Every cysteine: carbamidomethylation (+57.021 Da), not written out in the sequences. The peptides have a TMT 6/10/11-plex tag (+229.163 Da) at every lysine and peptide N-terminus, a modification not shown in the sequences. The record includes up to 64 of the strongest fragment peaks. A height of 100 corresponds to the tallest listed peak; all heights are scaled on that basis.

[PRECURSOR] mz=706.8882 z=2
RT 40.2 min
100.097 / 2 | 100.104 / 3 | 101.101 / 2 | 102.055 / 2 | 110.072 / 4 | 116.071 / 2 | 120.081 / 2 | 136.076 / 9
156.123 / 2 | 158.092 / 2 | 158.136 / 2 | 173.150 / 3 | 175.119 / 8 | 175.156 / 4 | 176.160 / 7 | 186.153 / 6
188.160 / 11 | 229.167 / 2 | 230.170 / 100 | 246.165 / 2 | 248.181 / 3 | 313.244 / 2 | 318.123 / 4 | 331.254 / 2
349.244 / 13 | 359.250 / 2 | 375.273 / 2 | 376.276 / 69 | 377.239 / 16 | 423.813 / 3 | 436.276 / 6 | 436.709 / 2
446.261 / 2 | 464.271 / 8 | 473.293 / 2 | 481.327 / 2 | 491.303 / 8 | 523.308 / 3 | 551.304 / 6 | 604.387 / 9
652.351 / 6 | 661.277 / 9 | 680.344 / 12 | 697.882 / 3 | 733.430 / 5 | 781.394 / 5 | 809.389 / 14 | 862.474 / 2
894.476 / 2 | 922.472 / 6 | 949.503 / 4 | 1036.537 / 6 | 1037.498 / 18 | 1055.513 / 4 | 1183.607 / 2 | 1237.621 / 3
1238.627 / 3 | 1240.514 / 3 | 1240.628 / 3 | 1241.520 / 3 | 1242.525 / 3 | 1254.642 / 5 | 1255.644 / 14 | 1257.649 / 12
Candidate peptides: {"FSSEELDK": "almost certain"}
Mods: only the fixed ones
Error: +1.3 ppm
Bonds covered: 7 of 7
From protein: Alpha-2-macroglobulin receptor-associated protein (Lrpap1, P55302)
Position in protein: 167-174
Species: Mus musculus
Precursor neutral mass: 1411.762 Da
Order not shown by the fragments: none
Fragment ions: 230.170 intact tag | 376.276 y1 | 1037.498 b7 | 377.239 b1 | 809.389 b5 | 349.244 a1 | 680.344 b4 | 604.387 y3 | 464.271 b2 | 491.303 y2 | 652.351 a4 | 436.276 a2 | 551.304 b3 | 1036.537 y7 | 922.472 b6 | 733.430 y4 | 781.394 a5 | 949.503 y6 | 697.882 prec-H2O^2 | 523.308 a3 | 120.081 immonium F | 102.055 immonium E | 359.250 y1-NH3 | 473.293 y2-H2O | 862.474 y5 | 894.476 a6 | 446.261 b2-H2O

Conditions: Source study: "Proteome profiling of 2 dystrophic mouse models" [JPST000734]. Sample: Mus musculus. Sample details: strain: C57BL/6 background; material: tibialis anterior muscle; health: mixed: healthy and Duchenne muscular dystrophy models; time: 16 weeks of age; multiplexed genotypes: wild type, mdx, mdx52 (3 mice each); fraction: IEF fraction 29. enzyme=trypsin. The instrument in this experiment was Q Exactive; ions were fragmented by HCD.